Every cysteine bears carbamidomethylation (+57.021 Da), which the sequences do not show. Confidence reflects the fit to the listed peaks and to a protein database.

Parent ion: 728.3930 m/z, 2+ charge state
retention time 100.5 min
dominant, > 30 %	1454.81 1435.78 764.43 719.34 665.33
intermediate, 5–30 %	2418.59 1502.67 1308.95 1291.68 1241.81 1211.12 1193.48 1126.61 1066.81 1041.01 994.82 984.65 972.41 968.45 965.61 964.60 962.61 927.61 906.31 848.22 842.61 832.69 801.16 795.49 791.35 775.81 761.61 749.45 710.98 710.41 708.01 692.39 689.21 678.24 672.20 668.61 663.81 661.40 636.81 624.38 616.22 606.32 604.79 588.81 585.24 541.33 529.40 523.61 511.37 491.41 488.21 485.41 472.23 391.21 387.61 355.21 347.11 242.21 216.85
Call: ITDAAGYVGNFVTK
Conf.: almost certain, 99%
PTMs: none
Chemical formula: C66H102N16O21
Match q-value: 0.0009
From protein: Heterodisulfide reductase, iron-sulfur subunit A (bamE, A0A975BTG3)
Protein's organism: Desulfonema magnum
Neutral mass: 1454.771 Da
Explained peaks:
- y3, 347.11
- b5, 472.23
- b6-18, 511.37
- b6, 529.40
- y6, 665.33
- y13(2+), 672.20
- b7, 692.39
- parent-18(2+), 719.34
- y7, 764.43
- b8, 791.35
- y8, 927.61
- b10, 962.61
- y9, 984.65
- y11, 1126.61
- y12, 1241.81
- b13-18, 1291.68

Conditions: Sample origin: Desulfonema magnum str. Montpellier. Experimental condition: material: cells; medium: 4-hydroxybenzoate; extract: whole-cell lysate, in-solution tryptic digest (shotgun). Cleaved with trypsin. MS used: Bruker Daltonics amaZon series. Fragment m/z values are accurate only to about 0.5.